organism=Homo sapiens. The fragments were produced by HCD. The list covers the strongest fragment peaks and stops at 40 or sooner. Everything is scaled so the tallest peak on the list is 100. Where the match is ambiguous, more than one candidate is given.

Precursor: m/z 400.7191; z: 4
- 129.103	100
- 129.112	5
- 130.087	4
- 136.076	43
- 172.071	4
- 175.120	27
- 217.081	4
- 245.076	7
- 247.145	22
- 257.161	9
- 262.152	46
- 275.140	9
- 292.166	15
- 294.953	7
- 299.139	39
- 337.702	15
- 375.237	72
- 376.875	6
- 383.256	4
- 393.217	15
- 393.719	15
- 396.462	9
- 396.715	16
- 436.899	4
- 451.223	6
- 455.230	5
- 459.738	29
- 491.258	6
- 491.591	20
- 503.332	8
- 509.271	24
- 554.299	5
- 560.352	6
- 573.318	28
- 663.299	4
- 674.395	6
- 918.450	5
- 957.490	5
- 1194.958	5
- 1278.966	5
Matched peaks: 175.12: y1 | 262.15: y2 | 375.24: y3 | 503.33: y4 | 560.35: y5 | 674.40: y6 | 337.70: y6^2 | 459.74: y8^2 | 509.27: y9^2 | 573.32: y10^2 | 436.90: y11^3 | 491.26: y12^3 | 292.17: b2 | 455.23: b3 | 393.22: y7-18^2 | 451.22: y8-17^2 | 275.14: b2-17 | 396.46: precursor-17^4 | 172.07: internal NG | 217.08: internal DE-28 | 245.08: internal DE | 554.30: internal YYKV | 129.11: immonium R | 136.08: immonium Y | 393.72: y7-18^2 iso1 | 396.72: precursor-17^4 iso1
Top candidate: KYYKVDENGKISR
How sure: very high, 99%
Modified residues: none
Elemental formula: C71H114N20O22
Calculated monoisotopic mass: 1598.8417 Da
Cleavages seen: 11 of 12
Protein: Ubiquitin-ribosomal protein eS31 fusion protein (RPS27A, P62979)
Precursor neutral mass: 1598.847 Da